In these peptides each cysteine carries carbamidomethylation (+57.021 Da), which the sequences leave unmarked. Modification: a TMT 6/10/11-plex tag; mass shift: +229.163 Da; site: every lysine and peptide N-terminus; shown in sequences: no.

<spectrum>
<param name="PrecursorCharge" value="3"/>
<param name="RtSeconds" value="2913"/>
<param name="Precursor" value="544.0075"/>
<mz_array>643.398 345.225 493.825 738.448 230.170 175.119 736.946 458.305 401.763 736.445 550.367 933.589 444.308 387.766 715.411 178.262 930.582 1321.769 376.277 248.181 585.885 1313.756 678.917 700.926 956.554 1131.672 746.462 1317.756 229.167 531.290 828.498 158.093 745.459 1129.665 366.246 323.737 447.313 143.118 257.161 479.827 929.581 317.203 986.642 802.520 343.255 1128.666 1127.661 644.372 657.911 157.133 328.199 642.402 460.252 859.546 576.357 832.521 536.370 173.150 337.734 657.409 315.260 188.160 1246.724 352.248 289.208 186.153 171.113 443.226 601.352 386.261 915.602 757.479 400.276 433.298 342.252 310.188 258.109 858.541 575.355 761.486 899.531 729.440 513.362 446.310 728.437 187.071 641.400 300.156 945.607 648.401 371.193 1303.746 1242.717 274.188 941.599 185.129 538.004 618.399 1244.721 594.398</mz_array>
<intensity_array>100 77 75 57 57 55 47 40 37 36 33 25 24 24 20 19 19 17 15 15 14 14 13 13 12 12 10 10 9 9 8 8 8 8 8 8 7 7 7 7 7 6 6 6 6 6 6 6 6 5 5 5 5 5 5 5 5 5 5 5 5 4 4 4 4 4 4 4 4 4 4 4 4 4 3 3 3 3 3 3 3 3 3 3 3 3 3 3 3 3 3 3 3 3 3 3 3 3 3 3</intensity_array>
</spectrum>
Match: SKGAIAIADAVR (99%)
Mods: only the fixed ones | Molecular formula: C66[13C]8H130N18[15N]2O20 | Calculated mass: 1628.9979 Da | Error: +1.7 ppm | Backbone bonds with an ion: 11 of 11 | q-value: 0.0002 | Neutral mass: 1629.001 Da | Residues the ladder does not order: none
Fragment annotation:
643.398	b9++
345.225	y3+
493.825	b6++
230.170	whole tag
175.119	y1+
458.305	b5++
401.763	b4++
550.367	b7++
715.411	y7+
585.885	b8++
678.917	b10++
956.554	y10+
531.290	y5+
828.498	y8+
158.093	y1-NH3+
366.246	b3++
143.118	internal AV-CO
257.161	y2-NH3+
317.203	b1+
986.642	b6+
802.520	b4+
644.372	y6+
657.911	y11++ M+1
157.133	internal AI-CO
328.199	y3-NH3+
460.252	y4+
337.734	b2++
657.409	y11++
289.208	a1+
171.113	internal AV
443.226	y4-NH3+
915.602	b5+
258.109	internal ADA
899.531	y9+
187.071	internal AD
300.156	internal IAD
648.401	y11-H2O++
371.193	internal AIAD
274.188	y2+
185.129	internal AI
538.004	p-H2O+++

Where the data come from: Organism: Cricetulus griseus. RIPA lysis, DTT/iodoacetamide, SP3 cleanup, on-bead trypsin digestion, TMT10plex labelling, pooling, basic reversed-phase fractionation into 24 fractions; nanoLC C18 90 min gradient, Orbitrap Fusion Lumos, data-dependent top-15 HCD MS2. Experimental condition: tmt channels: CHO-K1-IgG cells, CHL-YN-IgG cells, lung tissue (triplicates); fraction: 12. Proteolytic enzyme: trypsin. Recorded with HCD fragmentation (instrument: Orbitrap Fusion Lumos).